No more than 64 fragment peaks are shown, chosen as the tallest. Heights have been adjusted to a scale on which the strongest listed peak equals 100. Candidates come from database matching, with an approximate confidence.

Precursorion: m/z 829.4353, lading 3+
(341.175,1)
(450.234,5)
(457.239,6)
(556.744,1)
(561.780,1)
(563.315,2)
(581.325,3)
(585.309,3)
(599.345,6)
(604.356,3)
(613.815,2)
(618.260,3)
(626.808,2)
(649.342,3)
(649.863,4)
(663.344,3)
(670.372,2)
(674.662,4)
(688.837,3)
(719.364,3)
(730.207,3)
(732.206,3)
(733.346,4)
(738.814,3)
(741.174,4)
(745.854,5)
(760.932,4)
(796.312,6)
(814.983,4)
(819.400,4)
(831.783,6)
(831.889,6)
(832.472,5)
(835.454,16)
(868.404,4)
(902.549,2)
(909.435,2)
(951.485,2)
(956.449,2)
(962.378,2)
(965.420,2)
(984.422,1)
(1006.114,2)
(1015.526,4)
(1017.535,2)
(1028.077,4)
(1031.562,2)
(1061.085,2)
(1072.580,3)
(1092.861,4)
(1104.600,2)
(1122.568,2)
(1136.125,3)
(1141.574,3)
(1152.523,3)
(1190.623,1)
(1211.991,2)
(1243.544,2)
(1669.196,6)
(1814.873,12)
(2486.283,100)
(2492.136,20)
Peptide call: SQGAIQGRPPYAASAEEVAKELK(hib)
Assignment confidence: 25%
Could also be: SQGAIQGRPPYAASAEEVAK(hib)ELK, 10%
Annotated peaks (best match): 457.239 = b5 | 585.309 = b6 | 613.815 = b12²⁺ | 649.342 = b13²⁺ | 719.364 = b15-H2O²⁺ | 951.485 = y17²⁺ | 1015.526 = y18²⁺ | 1031.562 = y8 | 1136.125 = y21²⁺ | 2486.283 = p

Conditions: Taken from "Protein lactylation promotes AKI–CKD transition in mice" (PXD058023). Sample: Mus musculus. Conditions of this sample: material: kidney. Digest: trypsin. Recorded on timsTOF Pro. Fragment peaks have been charge-reduced to 1+ wherever their charge could be determined.